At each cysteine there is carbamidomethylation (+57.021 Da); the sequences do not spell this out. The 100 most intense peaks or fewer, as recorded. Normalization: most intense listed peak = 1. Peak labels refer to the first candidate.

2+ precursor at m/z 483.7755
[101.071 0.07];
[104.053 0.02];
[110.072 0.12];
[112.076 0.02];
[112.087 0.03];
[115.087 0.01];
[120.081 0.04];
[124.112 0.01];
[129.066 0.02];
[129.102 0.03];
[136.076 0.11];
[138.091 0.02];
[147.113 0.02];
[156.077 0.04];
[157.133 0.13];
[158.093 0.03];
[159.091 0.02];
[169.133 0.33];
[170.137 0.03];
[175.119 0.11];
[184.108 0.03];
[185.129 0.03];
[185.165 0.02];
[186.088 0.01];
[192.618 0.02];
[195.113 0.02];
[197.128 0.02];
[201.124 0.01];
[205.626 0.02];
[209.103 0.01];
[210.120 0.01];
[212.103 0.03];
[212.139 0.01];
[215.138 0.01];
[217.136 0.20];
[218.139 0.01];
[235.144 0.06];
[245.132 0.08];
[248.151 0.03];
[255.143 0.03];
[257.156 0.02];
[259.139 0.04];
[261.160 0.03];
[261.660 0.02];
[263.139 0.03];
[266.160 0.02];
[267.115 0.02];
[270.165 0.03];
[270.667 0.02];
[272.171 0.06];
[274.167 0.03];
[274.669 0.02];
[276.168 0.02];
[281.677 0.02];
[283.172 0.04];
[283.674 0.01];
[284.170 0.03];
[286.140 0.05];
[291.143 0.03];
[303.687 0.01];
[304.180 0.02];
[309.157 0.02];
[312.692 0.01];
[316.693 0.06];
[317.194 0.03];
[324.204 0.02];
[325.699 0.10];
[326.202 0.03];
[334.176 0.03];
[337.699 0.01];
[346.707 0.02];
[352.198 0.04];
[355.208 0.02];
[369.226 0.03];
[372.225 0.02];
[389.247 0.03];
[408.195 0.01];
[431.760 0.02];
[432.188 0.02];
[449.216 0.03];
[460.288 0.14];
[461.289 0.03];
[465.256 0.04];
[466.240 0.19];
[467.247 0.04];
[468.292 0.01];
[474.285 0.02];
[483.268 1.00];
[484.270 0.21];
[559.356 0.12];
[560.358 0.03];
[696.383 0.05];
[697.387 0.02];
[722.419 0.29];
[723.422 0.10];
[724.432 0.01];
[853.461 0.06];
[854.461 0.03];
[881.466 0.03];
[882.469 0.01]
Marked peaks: 175.119: y1+ +R; 276.168: y2+ +T; 389.247: y3+ +L; 460.288: y4+ +A; 559.356: y5+ +V; 722.419: y6+ +Y; 853.461: y7+ +M; 245.132: b2+ +LM; 408.195: b3+ +Y; 158.093: y1-NH3+; 259.139: y2-NH3+; 372.225: y3-NH3+; 217.136: a2+; 334.176: internal YVA; 104.053: imm(M); 112.087: imm(R-NH3); 136.076: imm(Y); 218.139: a2+ M+1; 461.289: y4+ M+1; 560.358: y5+ M+1; 723.422: y6+ M+1; 854.461: y7+ M+1
Peptide call: LMYVALTR (confidence 0.99)
Modifications: none | Formula: C44H75N11O11S | Monoisotopic mass: 965.5368 Da | Error: -0.4 ppm | Intensity explained: 28% | Backbone bonds with an ion: 7 of 7 | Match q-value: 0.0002

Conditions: Proteins were proteolysed with trypsin. Peptides were fragmented with HCD and the spectra were recorded on Q Exactive HF.